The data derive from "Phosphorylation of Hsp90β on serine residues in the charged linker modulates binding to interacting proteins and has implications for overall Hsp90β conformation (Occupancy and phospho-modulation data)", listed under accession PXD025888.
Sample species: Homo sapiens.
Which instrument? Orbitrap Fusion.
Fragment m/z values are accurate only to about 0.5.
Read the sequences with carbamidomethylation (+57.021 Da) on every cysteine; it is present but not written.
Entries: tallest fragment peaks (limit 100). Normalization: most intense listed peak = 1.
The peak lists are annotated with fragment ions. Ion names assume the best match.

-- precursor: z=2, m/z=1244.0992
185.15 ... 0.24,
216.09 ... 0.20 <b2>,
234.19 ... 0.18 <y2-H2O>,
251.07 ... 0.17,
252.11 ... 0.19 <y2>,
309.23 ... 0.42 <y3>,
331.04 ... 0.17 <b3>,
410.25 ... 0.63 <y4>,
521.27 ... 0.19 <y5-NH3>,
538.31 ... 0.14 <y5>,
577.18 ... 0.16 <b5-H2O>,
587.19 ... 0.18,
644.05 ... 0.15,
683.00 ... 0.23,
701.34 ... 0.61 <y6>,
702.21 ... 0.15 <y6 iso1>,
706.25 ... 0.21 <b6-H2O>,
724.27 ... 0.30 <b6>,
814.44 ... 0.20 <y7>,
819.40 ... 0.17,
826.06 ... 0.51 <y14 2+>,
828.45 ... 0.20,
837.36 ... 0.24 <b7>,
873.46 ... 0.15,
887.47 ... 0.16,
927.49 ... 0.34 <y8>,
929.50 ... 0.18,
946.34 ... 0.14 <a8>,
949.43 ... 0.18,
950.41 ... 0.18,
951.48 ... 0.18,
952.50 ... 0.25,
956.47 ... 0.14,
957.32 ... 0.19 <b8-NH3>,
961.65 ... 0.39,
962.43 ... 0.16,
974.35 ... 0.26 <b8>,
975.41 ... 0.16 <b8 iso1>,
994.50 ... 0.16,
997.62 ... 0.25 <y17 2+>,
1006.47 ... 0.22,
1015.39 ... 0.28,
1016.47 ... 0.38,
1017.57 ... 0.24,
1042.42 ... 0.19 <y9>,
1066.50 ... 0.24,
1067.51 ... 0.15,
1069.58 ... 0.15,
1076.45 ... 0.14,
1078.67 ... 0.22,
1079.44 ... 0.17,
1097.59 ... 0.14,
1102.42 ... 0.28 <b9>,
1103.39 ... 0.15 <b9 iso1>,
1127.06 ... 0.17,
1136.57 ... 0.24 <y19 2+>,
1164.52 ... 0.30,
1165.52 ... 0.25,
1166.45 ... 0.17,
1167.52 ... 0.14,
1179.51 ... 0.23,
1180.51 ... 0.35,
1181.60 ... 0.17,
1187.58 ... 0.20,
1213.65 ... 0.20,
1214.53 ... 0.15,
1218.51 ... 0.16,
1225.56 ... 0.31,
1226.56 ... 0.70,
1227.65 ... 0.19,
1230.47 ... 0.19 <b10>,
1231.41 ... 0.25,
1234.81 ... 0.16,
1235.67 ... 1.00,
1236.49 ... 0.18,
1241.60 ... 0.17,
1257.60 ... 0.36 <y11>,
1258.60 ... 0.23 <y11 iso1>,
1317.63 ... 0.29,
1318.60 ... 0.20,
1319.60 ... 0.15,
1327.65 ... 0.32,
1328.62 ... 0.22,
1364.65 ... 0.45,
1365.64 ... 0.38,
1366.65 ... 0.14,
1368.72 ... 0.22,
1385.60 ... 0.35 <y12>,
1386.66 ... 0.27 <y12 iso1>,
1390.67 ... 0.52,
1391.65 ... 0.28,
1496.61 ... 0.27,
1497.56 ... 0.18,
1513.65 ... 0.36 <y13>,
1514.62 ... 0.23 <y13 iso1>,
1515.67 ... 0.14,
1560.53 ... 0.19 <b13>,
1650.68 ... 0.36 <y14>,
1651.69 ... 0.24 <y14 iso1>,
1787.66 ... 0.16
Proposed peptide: NTDYTELHQQNTDLIYQTGPK[Label:13C(6)15N(2)] (high, 99%)
Molecular formula: C101[13C]6H163N27[15N]2O39; Monoisotopic mass: 2486.1805 Da; Precursor mass error: +1.3 ppm; Bond coverage: 16 of 20; Protein: Golgin subfamily A member 5 (GOLGA5, Q8TBA6); Location: 39-59; Taxon: Homo sapiens; Observed mass: 2486.184 Da